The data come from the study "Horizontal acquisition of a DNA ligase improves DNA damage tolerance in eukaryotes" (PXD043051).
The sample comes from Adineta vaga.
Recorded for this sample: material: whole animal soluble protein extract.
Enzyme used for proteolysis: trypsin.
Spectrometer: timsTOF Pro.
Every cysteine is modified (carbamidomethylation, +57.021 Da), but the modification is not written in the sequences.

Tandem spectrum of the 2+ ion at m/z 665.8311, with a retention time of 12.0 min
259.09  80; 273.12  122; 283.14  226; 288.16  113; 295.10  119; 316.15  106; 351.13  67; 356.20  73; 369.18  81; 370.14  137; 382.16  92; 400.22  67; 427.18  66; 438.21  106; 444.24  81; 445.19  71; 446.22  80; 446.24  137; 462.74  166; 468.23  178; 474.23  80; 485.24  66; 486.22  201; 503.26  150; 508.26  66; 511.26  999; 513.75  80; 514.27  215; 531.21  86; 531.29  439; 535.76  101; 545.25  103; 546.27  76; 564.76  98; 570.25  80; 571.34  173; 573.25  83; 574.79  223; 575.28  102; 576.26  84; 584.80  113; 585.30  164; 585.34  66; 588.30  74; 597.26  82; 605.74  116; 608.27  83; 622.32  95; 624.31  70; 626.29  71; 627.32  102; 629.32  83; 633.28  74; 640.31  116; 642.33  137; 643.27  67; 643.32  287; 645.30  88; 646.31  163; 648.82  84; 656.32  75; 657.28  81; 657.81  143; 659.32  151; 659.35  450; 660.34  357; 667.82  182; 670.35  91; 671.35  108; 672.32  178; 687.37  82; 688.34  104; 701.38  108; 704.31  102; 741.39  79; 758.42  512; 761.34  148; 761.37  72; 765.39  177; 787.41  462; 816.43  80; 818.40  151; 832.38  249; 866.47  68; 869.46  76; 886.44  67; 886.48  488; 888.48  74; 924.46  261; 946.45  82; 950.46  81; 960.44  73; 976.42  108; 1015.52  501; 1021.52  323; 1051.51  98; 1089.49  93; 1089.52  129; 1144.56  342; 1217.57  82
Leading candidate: SVEEQVQQQQK (99%)
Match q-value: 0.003; Specificity: one end was not made by the enzyme; Residues whose order the peaks leave open: Q8-K11
Assignments:
y6	758.42
y8	1015.52
y7	886.48
y5	659.35
y4	531.29
y9	1144.56
y4-NH3	514.27
b6	672.32
y5-NH3	642.33
a3	288.16
b3	316.15
y10++	622.32
b5	573.25
y6-NH3	741.39
y7-NH3	869.46
b4	445.19
b4-H2O	427.18
y8++	508.26
internal-EQVQ	485.24